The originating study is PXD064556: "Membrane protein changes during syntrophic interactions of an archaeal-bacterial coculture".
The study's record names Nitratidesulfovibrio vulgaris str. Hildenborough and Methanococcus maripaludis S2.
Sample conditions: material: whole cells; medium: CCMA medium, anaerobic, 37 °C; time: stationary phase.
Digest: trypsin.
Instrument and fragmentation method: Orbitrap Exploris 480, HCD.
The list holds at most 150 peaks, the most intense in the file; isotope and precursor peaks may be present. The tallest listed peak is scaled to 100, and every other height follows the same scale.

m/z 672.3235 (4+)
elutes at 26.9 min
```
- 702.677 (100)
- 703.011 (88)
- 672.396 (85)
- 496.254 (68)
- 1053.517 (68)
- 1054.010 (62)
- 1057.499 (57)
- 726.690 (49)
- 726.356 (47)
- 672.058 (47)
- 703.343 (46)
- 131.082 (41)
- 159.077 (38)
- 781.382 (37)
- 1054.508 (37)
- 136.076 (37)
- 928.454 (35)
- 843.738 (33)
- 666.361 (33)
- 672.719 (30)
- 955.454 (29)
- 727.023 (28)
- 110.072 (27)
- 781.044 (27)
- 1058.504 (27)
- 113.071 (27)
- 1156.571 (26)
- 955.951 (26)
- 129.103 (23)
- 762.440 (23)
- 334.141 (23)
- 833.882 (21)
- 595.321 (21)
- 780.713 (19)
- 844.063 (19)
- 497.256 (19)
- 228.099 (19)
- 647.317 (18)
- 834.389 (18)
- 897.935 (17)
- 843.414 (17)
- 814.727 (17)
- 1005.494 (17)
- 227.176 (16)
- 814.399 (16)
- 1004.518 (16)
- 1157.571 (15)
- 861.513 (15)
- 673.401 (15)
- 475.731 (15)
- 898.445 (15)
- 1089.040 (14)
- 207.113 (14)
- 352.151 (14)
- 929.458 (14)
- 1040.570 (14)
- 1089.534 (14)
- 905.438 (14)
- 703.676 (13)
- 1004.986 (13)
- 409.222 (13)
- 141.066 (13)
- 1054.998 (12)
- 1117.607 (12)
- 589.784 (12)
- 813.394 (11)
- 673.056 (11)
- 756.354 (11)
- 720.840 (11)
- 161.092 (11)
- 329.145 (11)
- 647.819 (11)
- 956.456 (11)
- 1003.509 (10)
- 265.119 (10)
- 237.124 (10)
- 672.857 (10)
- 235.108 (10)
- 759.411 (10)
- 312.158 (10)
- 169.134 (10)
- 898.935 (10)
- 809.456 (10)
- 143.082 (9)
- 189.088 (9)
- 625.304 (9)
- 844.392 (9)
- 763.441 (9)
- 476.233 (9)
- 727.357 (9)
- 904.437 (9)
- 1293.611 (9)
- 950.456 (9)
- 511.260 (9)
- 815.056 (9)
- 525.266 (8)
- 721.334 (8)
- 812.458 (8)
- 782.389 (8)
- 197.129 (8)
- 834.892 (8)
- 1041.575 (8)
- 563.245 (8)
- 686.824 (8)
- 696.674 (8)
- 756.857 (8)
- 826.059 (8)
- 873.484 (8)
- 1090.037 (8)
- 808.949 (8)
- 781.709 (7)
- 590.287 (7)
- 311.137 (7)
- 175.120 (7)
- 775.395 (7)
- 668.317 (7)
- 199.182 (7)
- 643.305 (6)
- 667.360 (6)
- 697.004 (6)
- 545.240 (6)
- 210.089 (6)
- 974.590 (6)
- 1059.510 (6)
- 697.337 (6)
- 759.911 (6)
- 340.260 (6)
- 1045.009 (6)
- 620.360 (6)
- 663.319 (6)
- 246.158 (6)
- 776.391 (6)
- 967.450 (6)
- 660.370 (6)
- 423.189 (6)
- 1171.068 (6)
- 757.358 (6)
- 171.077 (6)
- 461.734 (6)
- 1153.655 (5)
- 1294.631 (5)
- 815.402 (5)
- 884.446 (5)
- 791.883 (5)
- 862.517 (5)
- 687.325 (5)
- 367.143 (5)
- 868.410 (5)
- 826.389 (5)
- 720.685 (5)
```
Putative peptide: GTSTYAPVDKGNAMHVEFDAVSYAR
Assignment confidence: very high, 99%
PTMs: none
Source protein: Heat shock protein, Hsp20 family (DVU_2442, Q729B0)
Residues: 51-75
Protein's organism: Nitratidesulfovibrio vulgaris
Observed mass: 2685.265 Da
Marked peaks: 110.072 [immonium H] | 131.082 [a2+] | 136.076 [immonium Y] | 141.066 [b2-H2O+] | 159.077 [b2+] | 161.092 [int. TS-CO] | 169.134 [int. PV-CO] | 171.077 [int. TS-H2O] | 175.120 [y1+] | 189.088 [int. TS] | 197.129 [int. PV] | 207.113 [int. YA-CO] | 228.099 [b3-H2O+] | 235.108 [int. YA] | 237.124 [int. TY-CO] | 246.158 [y2+] | 265.119 [int. TY] | 312.158 [int. PVD] | 329.145 [b4-H2O+] | 334.141 [int. FDA] | 352.151 [int. STY] | 409.222 [y3+] | 423.189 [int. STYA] | 496.254 [y4+] | 497.256 [y4+ iso1] | 563.245 [b6-H2O+] | 595.321 [y5+] | 647.317 [y11++] | 647.819 [y11++ iso1] | 666.361 [y6+] | 667.360 [y6+ iso1] | 702.677 [y19+++] | 703.011 [y19+++ iso1] | 703.343 [y19+++ iso2] | 703.676 [y19+++ iso3] | 726.356 [y20+++] | 726.690 [y20+++ iso1] | 727.023 [y20+++ iso2] | 727.357 [y20+++ iso3] | 780.713 [y21+++] | 781.044 [y21+++ iso1] | 781.382 [y21+++ iso2] | 781.709 [y21+++ iso3] | 814.399 [y22+++] | 814.727 [y22+++ iso1] | 815.056 [y22+++ iso2] | 833.882 [y15++] | 834.389 [y15++ iso1] | 834.892 [y15++ iso2] | 843.414 [y23+++] | 897.935 [y16++] | 898.445 [y16++ iso1] | 928.454 [y8+] | 929.458 [y8+ iso1] | 955.454 [y17++] | 955.951 [y17++ iso1] | 956.456 [y17++ iso2] | 1004.986 [y18++] | 1005.494 [y18++ iso1] | 1045.009 [y19-NH3++] | 1053.517 [y19++] | 1054.010 [y19++ iso1] | 1054.508 [y19++ iso2] | 1057.499 [y9+] | 1058.504 [y9+ iso1] | 1059.510 [y9+ iso2] | 1089.040 [y20++] | 1089.534 [y20++ iso1] | 1090.037 [y20++ iso2] | 1156.571 [y10+] | 1157.571 [y10+ iso1]
Probably co-isolated: ILIVEDSPSTLR (2+), giving 227.176 [b2+] | 340.260 [b3+] | 660.370 [y6+] | 775.395 [y7+] | 904.437 [y8+] | 1003.509 [y9+]